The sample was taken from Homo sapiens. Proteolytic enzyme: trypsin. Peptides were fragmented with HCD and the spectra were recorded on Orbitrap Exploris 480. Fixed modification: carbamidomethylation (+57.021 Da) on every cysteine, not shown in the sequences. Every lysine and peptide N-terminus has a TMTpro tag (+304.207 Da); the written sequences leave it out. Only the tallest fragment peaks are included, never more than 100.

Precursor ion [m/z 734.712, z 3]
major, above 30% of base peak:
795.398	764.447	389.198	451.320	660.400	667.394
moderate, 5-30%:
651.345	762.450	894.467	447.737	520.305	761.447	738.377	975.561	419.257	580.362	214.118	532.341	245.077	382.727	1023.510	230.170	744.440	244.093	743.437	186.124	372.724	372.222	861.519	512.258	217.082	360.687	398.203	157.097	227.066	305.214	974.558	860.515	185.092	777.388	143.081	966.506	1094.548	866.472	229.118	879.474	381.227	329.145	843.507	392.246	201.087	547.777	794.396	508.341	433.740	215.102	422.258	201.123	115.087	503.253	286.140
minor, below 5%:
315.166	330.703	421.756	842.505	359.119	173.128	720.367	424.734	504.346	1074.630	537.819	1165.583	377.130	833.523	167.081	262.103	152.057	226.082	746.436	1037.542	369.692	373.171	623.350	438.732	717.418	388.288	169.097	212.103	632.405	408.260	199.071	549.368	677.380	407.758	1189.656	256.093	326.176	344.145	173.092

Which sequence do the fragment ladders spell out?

At charge 3+, a precursor m/z of 734.712 gives a neutral mass of 2201.114 Da.

y series from the C-terminal end, starting value H2O + H+ (19.018):
y1 451.320: +432.302 = K(+304.21)
y2 580.362: +129.042 = E
y3 667.394: +87.032 = S
y4 764.447: +97.053 = P
y5 879.474: +115.027 = D
y6 966.506: +87.032 = S
y7 1037.542: +71.036 = A
From the last y ion to the whole peptide (MH+): 1164.58 = residues not identified by this step

From a start of one proton (1.007), the b ions read from the N-terminal end:
b1 392.246: +391.239 = S with the terminal +304.21
b2 520.305: +128.059 = Q
b3 651.345: +131.040 = M
b4 738.377: +87.032 = S
b5 795.398: +57.021 = G
b6 894.467: +99.069 = V
b7 1023.510: +129.043 = E
b8 1094.548: +71.038 = A
b9 1165.583: +71.035 = A

The matching sequence is SQMSGVEAAASDPSEK, which has a calculated mass of 2201.113 Da.

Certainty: 99%
Explained peaks:
| m/z | ion |
|---|---|
| 214.118 | AAA internal |
| 286.140 | GVE internal |
| 305.214 | whole tag |
| 373.171 | SGVE internal |
| 382.727 | y4++ |
| 392.246 | b1 |
| 451.320 | y1 |
| 520.305 | b2 |
| 580.362 | y2 |
| 623.350 | a3 |
| 651.345 | b3 |
| 667.394 | y3 |
| 720.367 | b4-H2O |
| 738.377 | b4 |
| 746.436 | y4-H2O |
| 764.447 | y4 |
| 777.388 | b5-H2O |
| 795.398 | b5 |
| 866.472 | a6 |
| 879.474 | y5 |
| 894.467 | b6 |
| 966.506 | y6 |
| 1023.510 | b7 |
| 1037.542 | y7 |
| 1094.548 | b8 |
| 1165.583 | b9 |